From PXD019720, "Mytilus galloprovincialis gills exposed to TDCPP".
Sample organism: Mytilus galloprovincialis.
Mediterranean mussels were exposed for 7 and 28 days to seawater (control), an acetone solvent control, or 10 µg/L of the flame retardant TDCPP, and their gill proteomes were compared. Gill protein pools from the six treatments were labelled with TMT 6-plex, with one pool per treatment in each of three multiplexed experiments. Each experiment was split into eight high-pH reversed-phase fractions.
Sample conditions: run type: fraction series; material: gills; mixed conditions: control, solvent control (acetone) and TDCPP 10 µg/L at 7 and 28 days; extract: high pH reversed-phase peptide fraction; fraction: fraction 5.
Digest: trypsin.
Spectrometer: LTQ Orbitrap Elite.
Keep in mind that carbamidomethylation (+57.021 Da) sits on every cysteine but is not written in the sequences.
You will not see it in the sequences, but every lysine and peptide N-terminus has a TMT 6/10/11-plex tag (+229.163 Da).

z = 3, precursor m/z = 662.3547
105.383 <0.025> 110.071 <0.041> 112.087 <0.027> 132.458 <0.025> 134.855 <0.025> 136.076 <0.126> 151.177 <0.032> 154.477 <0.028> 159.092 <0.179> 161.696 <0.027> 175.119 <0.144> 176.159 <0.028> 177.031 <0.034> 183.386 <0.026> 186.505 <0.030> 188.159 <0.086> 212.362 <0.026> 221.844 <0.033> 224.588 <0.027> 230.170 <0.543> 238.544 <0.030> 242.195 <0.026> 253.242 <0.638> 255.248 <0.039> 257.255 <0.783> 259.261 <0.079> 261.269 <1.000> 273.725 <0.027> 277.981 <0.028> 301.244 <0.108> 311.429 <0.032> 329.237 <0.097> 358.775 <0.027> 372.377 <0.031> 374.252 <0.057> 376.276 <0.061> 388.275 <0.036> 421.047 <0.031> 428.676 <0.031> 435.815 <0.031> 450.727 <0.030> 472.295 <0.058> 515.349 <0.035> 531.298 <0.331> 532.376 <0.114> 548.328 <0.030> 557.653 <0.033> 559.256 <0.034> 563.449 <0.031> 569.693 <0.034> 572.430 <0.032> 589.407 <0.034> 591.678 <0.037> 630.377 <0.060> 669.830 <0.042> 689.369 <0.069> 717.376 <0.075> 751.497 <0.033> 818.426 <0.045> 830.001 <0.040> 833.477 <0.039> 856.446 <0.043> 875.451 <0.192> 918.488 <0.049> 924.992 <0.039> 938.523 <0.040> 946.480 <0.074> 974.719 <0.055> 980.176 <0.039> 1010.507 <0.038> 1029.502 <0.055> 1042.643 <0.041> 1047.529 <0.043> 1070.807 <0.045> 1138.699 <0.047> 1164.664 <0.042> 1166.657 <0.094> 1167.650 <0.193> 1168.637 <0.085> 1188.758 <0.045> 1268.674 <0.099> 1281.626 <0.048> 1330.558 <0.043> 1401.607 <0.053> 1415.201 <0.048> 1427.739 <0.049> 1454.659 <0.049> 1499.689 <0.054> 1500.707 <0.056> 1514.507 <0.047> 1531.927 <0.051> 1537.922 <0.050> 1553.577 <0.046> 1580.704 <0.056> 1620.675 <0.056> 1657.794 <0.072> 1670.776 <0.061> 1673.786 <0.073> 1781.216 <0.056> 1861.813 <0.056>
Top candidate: VSDWTGATYQDKR
How sure: high
PTMs: only the fixed ones; Theoretical neutral mass: 1984.0420 Da; Source protein: Eukaryotic translation initiation factor 3 subunit D (MGAL_10B036759, A0A8B6EC57); Location: 42-54; Species: Mytilus galloprovincialis; Measured neutral mass: 1984.042 Da; Order not fixed by the main ion series: S2-D3, Y9-D11
Fragment ions: 112.087 imm R-NH3 | 136.076 imm Y | 159.092 imm W | 175.119 y1 | 230.170 whole tag | 301.244 a1 | 329.237 b1 | 388.275 a2 | 515.349 y2-NH3 | 531.298 b3 | 532.376 y2 | 630.377 y3-NH3 | 717.376 b4 | 818.426 b5 | 875.451 b6 | 918.488 a7 | 938.523 y5 | 946.480 b7 | 1047.529 b8 | 1268.674 y9